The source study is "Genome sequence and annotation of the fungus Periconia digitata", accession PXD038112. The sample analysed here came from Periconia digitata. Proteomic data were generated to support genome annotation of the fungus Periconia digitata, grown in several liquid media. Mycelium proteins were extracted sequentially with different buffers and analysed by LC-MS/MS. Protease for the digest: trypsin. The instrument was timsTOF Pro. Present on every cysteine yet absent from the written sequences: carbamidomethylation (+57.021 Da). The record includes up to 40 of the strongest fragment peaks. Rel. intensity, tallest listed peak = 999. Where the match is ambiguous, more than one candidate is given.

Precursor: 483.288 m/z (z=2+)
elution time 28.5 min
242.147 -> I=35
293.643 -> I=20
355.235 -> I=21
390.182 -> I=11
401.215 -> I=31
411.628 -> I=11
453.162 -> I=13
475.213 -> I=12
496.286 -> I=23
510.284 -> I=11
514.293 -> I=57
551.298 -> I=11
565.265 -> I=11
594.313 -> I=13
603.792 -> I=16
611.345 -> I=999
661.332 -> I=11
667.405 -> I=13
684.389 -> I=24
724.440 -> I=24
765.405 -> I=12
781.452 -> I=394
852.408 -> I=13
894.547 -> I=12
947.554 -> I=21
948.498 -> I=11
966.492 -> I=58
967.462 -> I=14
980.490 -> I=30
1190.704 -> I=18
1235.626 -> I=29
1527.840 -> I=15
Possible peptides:
  ALGLPIERP [99%]
Modifications: none; Species: Periconia digitata; Measured neutral mass: 964.561 Da; Stretches of unproven order: E7-P9
Peak labels: 242.147 -> b3 | 355.235 -> b4 | 401.215 -> y3 | 496.286 -> y4-H2O | 514.293 -> y4 | 594.313 -> y5-NH3 | 611.345 -> y5 | 724.440 -> y6 | 781.452 -> y7 | 894.547 -> y8